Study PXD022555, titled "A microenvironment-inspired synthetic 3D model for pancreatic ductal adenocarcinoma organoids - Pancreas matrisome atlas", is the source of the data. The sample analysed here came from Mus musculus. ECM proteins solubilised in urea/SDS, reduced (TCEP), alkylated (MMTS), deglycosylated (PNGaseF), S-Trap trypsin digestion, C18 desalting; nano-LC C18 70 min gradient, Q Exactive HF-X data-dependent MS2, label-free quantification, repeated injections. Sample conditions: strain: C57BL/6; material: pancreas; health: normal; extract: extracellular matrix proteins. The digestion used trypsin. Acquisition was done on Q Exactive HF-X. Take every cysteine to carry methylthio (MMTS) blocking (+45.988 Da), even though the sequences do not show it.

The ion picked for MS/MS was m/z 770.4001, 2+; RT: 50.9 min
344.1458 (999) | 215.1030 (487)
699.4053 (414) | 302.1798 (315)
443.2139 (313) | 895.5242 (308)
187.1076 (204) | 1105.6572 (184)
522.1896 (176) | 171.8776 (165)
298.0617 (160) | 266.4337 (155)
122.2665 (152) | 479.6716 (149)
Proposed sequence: [Formyl]-SVEVSDPVPAGDLVK
Conf.: tentative, 40%
Measured neutral mass: 1538.786 Da
Peaks accounted for:
m/z 699.4053: y7
m/z 895.5242: y9
m/z 215.1030: b2
m/z 344.1458: b3
m/z 443.2139: b4
m/z 187.1076: a2